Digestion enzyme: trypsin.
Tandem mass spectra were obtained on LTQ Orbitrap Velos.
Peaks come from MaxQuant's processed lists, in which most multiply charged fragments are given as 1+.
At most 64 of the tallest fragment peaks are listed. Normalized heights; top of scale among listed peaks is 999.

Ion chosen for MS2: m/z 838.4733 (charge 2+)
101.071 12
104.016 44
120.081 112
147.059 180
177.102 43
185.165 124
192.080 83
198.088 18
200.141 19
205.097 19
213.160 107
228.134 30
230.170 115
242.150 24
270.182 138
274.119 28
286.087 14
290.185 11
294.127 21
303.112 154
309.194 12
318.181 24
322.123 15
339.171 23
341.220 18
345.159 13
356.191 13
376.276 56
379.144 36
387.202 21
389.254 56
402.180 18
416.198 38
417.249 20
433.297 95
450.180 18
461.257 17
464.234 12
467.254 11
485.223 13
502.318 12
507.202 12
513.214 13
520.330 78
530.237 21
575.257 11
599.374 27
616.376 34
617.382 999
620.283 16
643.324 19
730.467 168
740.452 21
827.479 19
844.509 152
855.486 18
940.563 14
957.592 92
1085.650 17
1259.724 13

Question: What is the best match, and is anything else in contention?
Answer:
  VLGFC[Propionamide]QLNLPSGK[TMT6plex] - confident

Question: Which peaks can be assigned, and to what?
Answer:
Imm-Q 101.071
Imm-F 120.081
int GF-CO 177.102
a2 185.165
int LN-CO 200.141
int GF 205.097
b2 213.160
int LN 228.134
intact tag 230.170
int QL 242.150
b3 270.182
int FC[Propionamide]-CO 294.127
int C[Propionamide]Q 303.112
int LGF 318.181
int FC[Propionamide] 322.123
int LNL 341.220
int QLN 356.191
y1 376.276
int GFC[Propionamide] 379.144
a4 389.254
int C[Propionamide]QL 416.198
b4 417.249
y2 433.297
int FC[Propionamide]Q 450.180
y3-H2O 502.318
int GFC[Propionamide]Q 507.202
y3 520.330
int C[Propionamide]QLN 530.237
y4-H2O 599.374
y4 617.382
y5 730.467
y6-NH3 827.479
y6 844.509
y7-NH3 940.563
y7 957.592
y8 1085.650